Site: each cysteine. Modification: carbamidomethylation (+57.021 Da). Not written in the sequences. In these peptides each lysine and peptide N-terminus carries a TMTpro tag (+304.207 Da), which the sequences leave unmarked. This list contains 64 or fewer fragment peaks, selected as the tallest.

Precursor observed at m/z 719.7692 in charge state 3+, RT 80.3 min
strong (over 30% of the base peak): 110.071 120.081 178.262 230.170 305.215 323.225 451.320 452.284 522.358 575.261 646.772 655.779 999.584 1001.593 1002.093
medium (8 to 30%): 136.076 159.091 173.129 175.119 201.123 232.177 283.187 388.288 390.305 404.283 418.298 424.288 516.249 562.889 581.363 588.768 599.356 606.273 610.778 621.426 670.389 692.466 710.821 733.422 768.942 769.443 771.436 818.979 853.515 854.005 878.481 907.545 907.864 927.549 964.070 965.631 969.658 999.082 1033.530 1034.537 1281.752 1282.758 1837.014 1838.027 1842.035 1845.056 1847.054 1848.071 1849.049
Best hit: FFATFDKAVAK
Conf.: very strong
Modifications: only the fixed ones
Error: +2.0 ppm
Share of listed intensity explained: 33%
Bond coverage: 9 of 10
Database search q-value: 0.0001
Protein's organism: Mus musculus
Order not shown by the fragments: F5-D6
Annotated peaks:
| m/z | ion |
|---|---|
| 451.32 | y1 |
| 522.36 | y2 |
| 621.43 | y3 |
| 692.47 | y4 |
| 562.89 | y5++ |
| 853.52 | y10++ |
| 452.28 | b1 |
| 599.36 | b2 |
| 670.39 | b3 |
| 771.44 | b4 |
| 1033.53 | b6 |
| 733.42 | b7++ |
| 768.94 | b8++ |
| 854.01 | b10++ |
| 424.29 | a1 |
| 120.08 | imm(F) |
| 305.22 | whole tag |
| 1034.54 | b6 13C |

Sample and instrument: organism=Mus musculus. Digested with trypsin. These are HCD spectra acquired on Orbitrap Fusion Lumos.